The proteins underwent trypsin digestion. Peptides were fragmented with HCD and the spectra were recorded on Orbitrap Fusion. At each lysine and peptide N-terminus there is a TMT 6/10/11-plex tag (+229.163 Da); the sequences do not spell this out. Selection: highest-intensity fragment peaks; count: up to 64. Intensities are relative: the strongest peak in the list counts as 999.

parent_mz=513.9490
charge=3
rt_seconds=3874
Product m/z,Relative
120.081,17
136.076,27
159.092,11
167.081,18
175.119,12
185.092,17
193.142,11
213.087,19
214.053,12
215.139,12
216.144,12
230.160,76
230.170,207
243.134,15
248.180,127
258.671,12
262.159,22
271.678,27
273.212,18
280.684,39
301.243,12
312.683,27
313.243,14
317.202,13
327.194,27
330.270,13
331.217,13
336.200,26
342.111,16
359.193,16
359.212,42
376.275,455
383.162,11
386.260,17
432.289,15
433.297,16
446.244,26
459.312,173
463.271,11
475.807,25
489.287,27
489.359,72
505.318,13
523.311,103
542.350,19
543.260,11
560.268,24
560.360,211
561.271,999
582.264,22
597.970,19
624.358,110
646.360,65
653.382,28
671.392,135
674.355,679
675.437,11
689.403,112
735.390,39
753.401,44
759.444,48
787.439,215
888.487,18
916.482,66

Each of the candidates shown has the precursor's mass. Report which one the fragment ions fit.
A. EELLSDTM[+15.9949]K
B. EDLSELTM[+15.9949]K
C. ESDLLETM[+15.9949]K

Option C: ESDLLETM[+15.9949]K.

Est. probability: 99%
Fragment annotation:
561.271: b3
674.355: b4
376.275: y1
787.439: b5
560.360: y3-CH4SO
230.170: intact tag
459.312: y2-CH4SO
689.403: y4-CH4SO
624.358: y3
523.311: y2
230.160: y2-CH4SO 2+
916.482: b6
646.360: a4
759.444: a5
753.401: y4
359.212: b1
280.684: y3-CH4SO 2+
735.390: y4-H2O
327.194: y6 3+
312.683: y3 2+
446.244: b2
262.159: y2 2+
888.487: a6
243.134: int(LE)
331.217: a1
215.139: int(LE-CO)
543.260: b3-H2O